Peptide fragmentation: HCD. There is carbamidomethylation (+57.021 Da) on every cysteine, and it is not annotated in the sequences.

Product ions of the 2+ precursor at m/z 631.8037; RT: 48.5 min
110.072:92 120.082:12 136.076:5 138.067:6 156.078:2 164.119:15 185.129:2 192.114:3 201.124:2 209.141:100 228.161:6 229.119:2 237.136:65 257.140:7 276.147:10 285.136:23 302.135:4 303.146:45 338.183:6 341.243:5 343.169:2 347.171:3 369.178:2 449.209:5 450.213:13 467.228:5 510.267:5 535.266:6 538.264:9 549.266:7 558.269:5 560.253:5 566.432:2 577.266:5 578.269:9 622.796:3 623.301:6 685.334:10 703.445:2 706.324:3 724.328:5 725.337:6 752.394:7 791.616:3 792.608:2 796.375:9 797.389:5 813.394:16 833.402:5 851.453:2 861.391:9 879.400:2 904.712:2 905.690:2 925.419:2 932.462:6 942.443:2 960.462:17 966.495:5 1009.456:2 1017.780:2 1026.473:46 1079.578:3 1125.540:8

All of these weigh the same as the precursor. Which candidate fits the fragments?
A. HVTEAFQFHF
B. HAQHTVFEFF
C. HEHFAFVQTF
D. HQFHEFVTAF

HVTEAFQFHF, choice A.

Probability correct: 99%
Fragment annotation: [(110.072, "imm. H"), (120.082, "imm. F"), (201.124, "int. VT"), (209.141, "a2"), (237.136, "b2"), (285.136, "y2-H2O"), (302.135, "int. TEA"), (303.146, "y2"), (338.183, "b3"), (343.169, "b6++"), (347.171, "int. AFQ"), (449.209, "b4-H2O"), (450.213, "y3"), (467.228, "b4"), (510.267, "a5"), (538.264, "b5"), (549.266, "b9++"), (578.269, "y4"), (622.796, "precursor-H2O++"), (685.334, "b6"), (725.337, "y5"), (796.375, "y6"), (813.394, "b7"), (925.419, "y7"), (932.462, "a8"), (942.443, "b8-H2O"), (960.462, "b8"), (1009.456, "y8-NH3"), (1026.473, "y8"), (1125.540, "y9")]